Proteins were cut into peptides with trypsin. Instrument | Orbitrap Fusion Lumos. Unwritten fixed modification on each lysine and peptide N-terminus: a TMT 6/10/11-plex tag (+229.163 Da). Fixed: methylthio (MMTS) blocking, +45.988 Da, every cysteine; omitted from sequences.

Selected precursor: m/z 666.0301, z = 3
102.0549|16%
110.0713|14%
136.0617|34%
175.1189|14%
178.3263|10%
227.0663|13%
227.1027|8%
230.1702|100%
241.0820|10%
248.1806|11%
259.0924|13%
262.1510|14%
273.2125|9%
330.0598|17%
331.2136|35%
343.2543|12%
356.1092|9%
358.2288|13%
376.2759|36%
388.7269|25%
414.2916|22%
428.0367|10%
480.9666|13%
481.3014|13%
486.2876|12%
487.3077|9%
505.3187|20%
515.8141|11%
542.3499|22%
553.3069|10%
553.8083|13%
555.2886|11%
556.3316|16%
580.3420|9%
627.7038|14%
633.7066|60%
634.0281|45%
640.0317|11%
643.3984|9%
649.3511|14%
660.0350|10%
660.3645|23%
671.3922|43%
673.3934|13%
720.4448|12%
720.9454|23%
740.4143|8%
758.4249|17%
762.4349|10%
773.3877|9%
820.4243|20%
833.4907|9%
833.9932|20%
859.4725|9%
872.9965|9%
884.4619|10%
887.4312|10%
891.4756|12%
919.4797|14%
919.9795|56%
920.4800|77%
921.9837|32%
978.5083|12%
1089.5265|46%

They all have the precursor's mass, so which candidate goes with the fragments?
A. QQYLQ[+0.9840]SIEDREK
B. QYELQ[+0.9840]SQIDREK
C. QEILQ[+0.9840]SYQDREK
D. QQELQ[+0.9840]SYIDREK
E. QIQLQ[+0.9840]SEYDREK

A

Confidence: 99%
Explained peaks: 102.05 -> immonium E; 230.17 -> cleaved tag; 331.21 -> y3^2+; 358.23 -> b1; 376.28 -> y1; 388.73 -> y4^2+; 486.29 -> b2; 487.31 -> y2-18; 505.32 -> y2; 553.31 -> y7^2+; 553.81 -> y7^2+ isotope; 649.35 -> b3; 762.43 -> b4; 891.48 -> b5; 978.51 -> b6